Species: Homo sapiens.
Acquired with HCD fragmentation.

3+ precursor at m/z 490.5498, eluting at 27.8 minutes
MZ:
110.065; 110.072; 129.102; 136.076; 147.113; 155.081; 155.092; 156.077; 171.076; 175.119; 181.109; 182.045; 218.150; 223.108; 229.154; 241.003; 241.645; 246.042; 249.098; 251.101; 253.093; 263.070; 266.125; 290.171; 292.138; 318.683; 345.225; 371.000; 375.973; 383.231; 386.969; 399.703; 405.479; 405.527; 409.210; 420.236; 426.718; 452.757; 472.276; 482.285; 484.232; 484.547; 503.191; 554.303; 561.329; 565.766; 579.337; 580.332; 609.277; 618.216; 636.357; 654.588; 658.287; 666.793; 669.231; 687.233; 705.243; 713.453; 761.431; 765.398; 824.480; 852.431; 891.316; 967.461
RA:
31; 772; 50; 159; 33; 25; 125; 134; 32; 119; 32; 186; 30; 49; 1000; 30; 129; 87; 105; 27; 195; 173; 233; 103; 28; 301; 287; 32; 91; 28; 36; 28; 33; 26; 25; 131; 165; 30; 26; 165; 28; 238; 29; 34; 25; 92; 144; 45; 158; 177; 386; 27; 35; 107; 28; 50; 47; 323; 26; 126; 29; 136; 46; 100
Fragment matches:
  110.072 imm H
  136.076 imm Y
  155.081 int(GP)
  175.119 y1
  223.108 int(SY-CO)
  241.645 y4++
  251.101 int(SY)
  253.093 b2
  290.171 y5++
  292.138 int(GPH)
  318.683 y6++
  345.225 y3
  426.718 y8++
  482.285 y4
  484.232 y9++
  484.547 prec-H2O+++
  503.191 b4
  565.766 y10++
  579.337 y5
  609.277 y11++
  618.216 b5
  636.357 y6
  658.287 y12-NH3++
  666.793 y12++
  687.233 b6-H2O
  705.243 b6
  765.398 y7
  852.431 y8
  891.316 b8
  967.461 y9
Shortlist:
1. HDSYDSEGPHGLR | high
Mods: none
Error: -3.8 ppm
Intensity explained: 57%
Measured neutral mass: 1468.628 Da
Order taken from the database: G11-L12